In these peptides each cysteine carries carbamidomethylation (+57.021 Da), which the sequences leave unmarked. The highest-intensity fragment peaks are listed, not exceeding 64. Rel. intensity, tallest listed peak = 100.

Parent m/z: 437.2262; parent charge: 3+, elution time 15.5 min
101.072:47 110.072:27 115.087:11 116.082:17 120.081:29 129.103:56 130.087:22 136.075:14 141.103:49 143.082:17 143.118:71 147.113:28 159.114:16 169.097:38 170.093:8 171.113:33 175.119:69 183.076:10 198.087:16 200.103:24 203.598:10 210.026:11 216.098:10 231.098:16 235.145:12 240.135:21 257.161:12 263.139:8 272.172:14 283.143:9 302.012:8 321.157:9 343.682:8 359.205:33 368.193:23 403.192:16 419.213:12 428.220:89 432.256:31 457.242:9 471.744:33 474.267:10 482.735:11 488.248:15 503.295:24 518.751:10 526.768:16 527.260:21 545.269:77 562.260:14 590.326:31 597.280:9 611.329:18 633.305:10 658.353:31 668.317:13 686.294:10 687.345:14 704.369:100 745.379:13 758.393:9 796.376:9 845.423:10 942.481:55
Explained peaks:
| m/z | ion |
|---|---|
| 129.103 | y1-H2O |
| 942.481 | y8 |
| 141.103 | a2 |
| 101.072 | Imm-Q |
| 169.097 | b2 |
| 471.744 | y8++ |
| 120.081 | Imm-F |
| 147.113 | y1 |
| 110.072 | Imm-H |
| 368.193 | b4 |
| 130.087 | y1-NH3 |
| 527.260 | y9-NH3++ |
| 240.135 | b3 |
| 611.329 | y5 |
| 526.768 | y9-H2O++ |
| 668.317 | int PSFHQA |
| 257.161 | y2-H2O |
| 482.735 | b9++ |
| 474.267 | y4 |
| 845.423 | y7 |
| 597.280 | int PSFHQ |
| 758.393 | y6 |
| 457.242 | y4-NH3 |
Putative peptide: PAAQPSFHQAQK
Certainty: high
Alternative assignments: none found
Mods: none
Calculated mass: 1308.6575 Da
Precursor mass error: -0.5 ppm
Bonds covered: 9 of 11
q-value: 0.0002
Protein: BAG family molecular chaperone regulator 3 (BAG3, O95817)
Position in protein: 219-230
Organism: Homo sapiens
Precursor neutral mass: 1308.657 Da
Order not shown by the fragments: P1-A2, A10-Q11

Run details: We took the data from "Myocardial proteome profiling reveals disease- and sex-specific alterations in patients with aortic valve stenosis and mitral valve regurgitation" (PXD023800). Sample: Homo sapiens. Conditions of this sample: run type: pooled QC; method: Q Exactive HF-X, label-free data-dependent acquisition, unfractionated. Proteins were digested with trypsin. These are HCD spectra.